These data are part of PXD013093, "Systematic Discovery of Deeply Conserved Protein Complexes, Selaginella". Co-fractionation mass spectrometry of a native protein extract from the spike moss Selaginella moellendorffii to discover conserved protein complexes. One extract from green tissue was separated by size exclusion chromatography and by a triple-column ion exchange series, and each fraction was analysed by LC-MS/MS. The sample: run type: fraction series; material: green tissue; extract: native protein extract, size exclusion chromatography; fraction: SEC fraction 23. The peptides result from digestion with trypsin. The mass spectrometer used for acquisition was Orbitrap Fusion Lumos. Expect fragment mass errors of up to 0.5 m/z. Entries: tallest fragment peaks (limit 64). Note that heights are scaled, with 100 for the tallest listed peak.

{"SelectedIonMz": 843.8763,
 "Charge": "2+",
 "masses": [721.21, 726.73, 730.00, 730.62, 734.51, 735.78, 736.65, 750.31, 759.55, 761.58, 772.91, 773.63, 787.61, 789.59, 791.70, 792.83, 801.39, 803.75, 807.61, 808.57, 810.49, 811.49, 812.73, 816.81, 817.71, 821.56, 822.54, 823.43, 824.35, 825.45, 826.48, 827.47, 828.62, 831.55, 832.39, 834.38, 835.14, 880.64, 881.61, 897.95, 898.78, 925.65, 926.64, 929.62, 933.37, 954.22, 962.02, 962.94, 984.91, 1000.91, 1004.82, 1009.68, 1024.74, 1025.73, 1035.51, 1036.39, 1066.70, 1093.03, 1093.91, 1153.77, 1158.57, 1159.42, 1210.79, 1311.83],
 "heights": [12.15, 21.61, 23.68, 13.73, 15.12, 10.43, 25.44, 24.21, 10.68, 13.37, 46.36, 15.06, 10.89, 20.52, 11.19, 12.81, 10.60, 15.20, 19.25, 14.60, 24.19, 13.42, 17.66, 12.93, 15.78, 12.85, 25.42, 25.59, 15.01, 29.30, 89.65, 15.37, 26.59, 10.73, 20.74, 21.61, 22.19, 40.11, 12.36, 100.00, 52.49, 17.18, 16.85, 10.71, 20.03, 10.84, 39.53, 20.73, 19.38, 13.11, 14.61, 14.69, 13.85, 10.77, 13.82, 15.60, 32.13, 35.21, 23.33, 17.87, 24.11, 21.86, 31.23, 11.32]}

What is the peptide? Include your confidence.
#1 LDFTGSGEGSGGFWNR (confident, 99%)

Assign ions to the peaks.
mz,ion
736.65,y6
823.43,y7
880.64,y8
1009.68,y9
1066.70,y10
1153.77,y11
1210.79,y12
1311.83,y13
807.61,b8
789.59,b8-H2O
835.14,precursor-H2O²⁺
824.35,y7+i
881.61,y8+i

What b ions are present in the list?
b8.